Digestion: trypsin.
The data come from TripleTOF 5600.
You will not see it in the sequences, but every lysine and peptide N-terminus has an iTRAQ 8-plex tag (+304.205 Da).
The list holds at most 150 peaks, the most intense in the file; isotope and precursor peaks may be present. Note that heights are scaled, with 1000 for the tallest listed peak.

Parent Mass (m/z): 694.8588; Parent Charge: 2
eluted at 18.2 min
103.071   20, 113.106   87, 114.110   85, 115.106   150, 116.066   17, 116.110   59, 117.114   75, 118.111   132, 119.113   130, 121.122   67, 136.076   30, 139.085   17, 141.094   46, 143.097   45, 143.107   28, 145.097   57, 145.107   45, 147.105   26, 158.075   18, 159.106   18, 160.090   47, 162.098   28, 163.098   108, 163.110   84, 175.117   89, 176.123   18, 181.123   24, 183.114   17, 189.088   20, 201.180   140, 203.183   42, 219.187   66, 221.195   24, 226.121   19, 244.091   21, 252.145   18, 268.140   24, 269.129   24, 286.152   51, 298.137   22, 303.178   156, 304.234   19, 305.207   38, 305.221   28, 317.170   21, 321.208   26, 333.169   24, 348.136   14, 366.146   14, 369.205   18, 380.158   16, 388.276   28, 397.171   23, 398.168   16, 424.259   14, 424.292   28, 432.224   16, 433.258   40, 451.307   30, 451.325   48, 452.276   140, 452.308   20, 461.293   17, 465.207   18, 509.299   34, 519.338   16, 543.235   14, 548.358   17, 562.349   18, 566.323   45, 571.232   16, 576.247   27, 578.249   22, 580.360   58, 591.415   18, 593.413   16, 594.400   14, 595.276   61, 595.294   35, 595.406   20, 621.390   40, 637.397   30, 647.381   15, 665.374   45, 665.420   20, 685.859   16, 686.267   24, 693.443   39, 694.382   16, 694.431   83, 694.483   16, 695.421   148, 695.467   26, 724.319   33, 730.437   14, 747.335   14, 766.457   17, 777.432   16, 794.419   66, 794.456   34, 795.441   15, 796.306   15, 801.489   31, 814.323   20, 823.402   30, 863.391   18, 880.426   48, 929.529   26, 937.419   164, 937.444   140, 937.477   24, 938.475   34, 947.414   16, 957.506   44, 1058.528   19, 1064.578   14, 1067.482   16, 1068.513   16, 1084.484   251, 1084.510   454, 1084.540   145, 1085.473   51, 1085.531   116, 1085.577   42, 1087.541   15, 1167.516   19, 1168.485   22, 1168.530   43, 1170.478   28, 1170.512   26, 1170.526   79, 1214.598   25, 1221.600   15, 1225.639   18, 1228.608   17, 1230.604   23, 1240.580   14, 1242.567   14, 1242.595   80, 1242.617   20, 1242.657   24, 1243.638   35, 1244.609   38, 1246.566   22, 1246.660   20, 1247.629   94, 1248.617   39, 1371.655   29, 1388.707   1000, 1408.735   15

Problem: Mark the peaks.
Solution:
175.12 y1 +R
303.18 y2 +Q
432.22 y3 +E
595.28 y4 +Y
724.32 y5 +E
823.40 y6 +V
880.43 y7 +G
937.44 y8 +G
452.28 b1 +F
509.30 b2 +G
566.32 b3 +G
794.42 b5 +VE
957.51 b6 +Y
1214.60 b8 +EQ
286.15 y2-NH3
578.25 y4-NH3
863.39 y7-NH3
647.38 b4-H2O
1068.51 b7-H2O
424.29 a1
685.86 prec-H2O(2+)
1388.71 prec
136.08 immonium Y
113.11 reporter
114.11 reporter
115.11 reporter
116.11 reporter
117.11 reporter
118.11 reporter
119.11 reporter
121.12 reporter

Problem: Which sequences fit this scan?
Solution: FGGVEYEQR
Certainty: near certain
Alternative assignments: n/a

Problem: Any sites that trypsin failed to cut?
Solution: No missed cleavages.

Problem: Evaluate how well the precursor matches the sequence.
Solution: The calculated m/z equals 694.8592; accordingly, the error equals -0.6 ppm.